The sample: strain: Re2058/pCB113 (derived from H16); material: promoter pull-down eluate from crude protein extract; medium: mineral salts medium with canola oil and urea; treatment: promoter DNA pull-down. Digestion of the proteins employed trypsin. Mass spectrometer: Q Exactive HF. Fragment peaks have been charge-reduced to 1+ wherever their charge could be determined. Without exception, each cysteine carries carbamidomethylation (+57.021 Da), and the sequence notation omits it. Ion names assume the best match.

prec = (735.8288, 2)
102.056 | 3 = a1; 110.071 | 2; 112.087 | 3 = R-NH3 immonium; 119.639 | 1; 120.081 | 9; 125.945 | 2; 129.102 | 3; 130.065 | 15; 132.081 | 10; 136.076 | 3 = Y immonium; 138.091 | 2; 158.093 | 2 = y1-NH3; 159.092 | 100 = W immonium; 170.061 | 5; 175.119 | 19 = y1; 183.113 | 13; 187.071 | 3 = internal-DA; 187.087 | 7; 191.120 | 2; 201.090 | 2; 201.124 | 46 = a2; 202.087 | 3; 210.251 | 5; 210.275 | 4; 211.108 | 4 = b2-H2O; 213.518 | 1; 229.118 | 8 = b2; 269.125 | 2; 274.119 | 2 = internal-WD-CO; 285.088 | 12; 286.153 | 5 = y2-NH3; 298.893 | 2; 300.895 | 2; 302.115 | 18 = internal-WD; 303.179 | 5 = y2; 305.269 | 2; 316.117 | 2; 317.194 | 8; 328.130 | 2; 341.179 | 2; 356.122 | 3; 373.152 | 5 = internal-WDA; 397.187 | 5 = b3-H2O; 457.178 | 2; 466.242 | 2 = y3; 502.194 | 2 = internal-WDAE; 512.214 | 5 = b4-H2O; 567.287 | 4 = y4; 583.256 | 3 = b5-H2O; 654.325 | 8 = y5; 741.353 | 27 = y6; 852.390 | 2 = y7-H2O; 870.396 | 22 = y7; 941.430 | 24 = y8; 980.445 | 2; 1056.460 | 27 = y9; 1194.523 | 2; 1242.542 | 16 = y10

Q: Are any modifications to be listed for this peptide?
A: No modifications to list.

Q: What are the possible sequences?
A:
  EVWDAESSTYQR (firm, 99%)

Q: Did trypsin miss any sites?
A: It has none.

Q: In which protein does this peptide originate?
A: Chaperone protein HtpG (htpG, Q0K8D7), residues 214 to 225.

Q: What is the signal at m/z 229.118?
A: The ion observed at m/z 229.118 is b2. It represents the first 2 residues (EV), charge 1+.

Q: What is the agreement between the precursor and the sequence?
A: Since the calculated m/z is 735.8284, the error works out to +0.5 ppm.